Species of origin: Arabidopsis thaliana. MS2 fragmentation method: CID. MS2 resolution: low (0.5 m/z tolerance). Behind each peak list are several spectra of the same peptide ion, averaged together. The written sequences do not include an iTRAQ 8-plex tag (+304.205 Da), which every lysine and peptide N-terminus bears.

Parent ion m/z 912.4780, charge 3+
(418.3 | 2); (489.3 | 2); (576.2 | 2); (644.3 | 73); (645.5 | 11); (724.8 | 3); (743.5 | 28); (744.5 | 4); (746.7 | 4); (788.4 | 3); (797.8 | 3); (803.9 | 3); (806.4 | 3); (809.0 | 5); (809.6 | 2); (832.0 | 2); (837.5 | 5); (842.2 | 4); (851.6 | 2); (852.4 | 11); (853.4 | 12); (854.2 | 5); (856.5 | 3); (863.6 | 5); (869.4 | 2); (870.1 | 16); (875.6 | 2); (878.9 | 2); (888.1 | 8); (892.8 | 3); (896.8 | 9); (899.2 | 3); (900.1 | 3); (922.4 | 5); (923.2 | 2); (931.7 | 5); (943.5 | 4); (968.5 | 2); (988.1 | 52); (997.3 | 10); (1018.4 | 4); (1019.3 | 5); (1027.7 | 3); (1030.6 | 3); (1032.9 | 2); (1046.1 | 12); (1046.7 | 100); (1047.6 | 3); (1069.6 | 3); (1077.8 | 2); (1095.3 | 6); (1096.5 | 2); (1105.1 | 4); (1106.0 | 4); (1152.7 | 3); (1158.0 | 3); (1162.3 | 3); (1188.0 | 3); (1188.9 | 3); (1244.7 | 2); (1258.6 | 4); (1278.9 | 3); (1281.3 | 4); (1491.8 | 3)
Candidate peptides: {"FWDVPESLNVDVSSLVPESGVR": 0.90}
Mods: only the fixed ones | Chemical formula: C116[13C]7H191N30[15N]O39 | Monoisotopic mass: 2734.4121 Da | Intensity explained: 67% | Stretches of unproven order: F1-V4, P5-V10, P17-E18, S19-V21
Marked peaks:
- 418.3: y4
- 644.3: y6
- 645.5: y6+i
- 743.5: y7
- 744.5: y7+i
- 803.9: b11²⁺
- 852.4: b4
- 853.4: b12²⁺
- 856.5: y8
- 888.1: b13-H2O²⁺
- 896.8: b13²⁺
- 943.5: y9
- 988.1: b15-H2O²⁺
- 997.3: b15²⁺
- 1030.6: y10
- 1046.7: b16²⁺
- 1244.7: y12
- 1281.3: b21²⁺
- 1491.8: b10